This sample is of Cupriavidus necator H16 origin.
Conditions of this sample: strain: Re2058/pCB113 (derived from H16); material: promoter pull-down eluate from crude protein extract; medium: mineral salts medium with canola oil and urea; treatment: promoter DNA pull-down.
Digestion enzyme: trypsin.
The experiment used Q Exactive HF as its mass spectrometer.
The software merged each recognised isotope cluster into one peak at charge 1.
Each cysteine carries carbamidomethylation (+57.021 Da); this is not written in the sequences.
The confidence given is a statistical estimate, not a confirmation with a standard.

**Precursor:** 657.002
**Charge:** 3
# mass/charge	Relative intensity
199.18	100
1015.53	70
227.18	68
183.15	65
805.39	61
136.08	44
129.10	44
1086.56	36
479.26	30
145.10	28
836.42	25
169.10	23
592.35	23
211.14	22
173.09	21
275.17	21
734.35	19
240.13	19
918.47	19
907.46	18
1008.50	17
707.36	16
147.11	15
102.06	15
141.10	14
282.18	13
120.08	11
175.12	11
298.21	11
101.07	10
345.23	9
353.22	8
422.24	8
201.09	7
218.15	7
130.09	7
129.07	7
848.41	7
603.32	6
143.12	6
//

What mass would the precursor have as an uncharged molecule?
The m/z less the proton mass (1.00728), all multiplied by 3, is 1967.984 Da.

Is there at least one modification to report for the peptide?
Modifications to report: none.

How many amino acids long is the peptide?
Residue count: 18.

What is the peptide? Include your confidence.
EKIEQYGLTAEDLGFGAK [99%]

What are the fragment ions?
101.07 = Imm-Q | 102.06 = a1 | 120.08 = Imm-F | 129.10 = y1-H2O | 130.09 = y1-NH3 | 136.08 = Imm-Y | 147.11 = y1 | 218.15 = y2 | 240.13 = y5^2 | 275.17 = y3 | 353.22 = b3-H2O | 422.24 = y4 | 479.26 = y5 | 592.35 = y6 | 707.36 = y7 | 836.42 = y8 | 848.41 = b7 | 907.46 = y9 | 1008.50 = y10

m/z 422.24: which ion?
You are looking at y4 at m/z 422.24, which corresponds to the last 4 residues (FGAK), charge 1+.

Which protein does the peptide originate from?
H-NS histone family protein (H16_B0227, Q0K4P6), residues 35 to 52.

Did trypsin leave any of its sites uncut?
1 skipped, after K2.

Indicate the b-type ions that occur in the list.
b7.